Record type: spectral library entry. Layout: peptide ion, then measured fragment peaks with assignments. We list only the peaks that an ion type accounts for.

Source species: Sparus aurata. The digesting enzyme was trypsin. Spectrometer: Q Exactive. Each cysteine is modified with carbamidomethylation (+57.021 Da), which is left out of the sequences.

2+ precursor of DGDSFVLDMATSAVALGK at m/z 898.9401
m/z = 1176.621; rel_int = 999; ion = y12
m/z = 1063.536; rel_int = 827; ion = y11
m/z = 388.252; rel_int = 689; ion = y4
m/z = 504.168; rel_int = 639; ion = b5-18
m/z = 522.179; rel_int = 545; ion = b5
m/z = 288.080; rel_int = 535; ion = b3
m/z = 204.133; rel_int = 527; ion = y2
m/z = 817.471; rel_int = 429; ion = y9
m/z = 1275.688; rel_int = 394; ion = y13
m/z = 357.101; rel_int = 377; ion = b4-18
m/z = 375.111; rel_int = 341; ion = b4
m/z = 317.216; rel_int = 338; ion = y3
m/z = 948.510; rel_int = 336; ion = y10
m/z = 621.246; rel_int = 327; ion = b6
m/z = 494.184; rel_int = 300; ion = a5
m/z = 746.435; rel_int = 290; ion = y8
m/z = 235.106; rel_int = 263; ion = int SF
m/z = 645.388; rel_int = 227; ion = y7
m/z = 593.252; rel_int = 215; ion = a6
m/z = 129.101; rel_int = 215; ion = y1-18
m/z = 487.320; rel_int = 210; ion = y5
m/z = 603.235; rel_int = 210; ion = b6-18
m/z = 173.054; rel_int = 198; ion = b2
m/z = 147.112; rel_int = 180; ion = y1
m/z = 207.111; rel_int = 161; ion = int SF-28
m/z = 558.357; rel_int = 151; ion = y6
m/z = 332.121; rel_int = 149; ion = int DSF-18
m/z = 350.131; rel_int = 131; ion = int DSF
m/z = 734.329; rel_int = 130; ion = b7
m/z = 334.173; rel_int = 125; ion = int SFV
m/z = 130.085; rel_int = 99; ion = y1-17
m/z = 186.122; rel_int = 90; ion = y2-18
m/z = 203.065; rel_int = 86; ion = int DS
m/z = 1422.754; rel_int = 86; ion = y14
m/z = 217.095; rel_int = 78; ion = int SF-18
m/z = 849.360; rel_int = 76; ion = b8
Confidence: very strong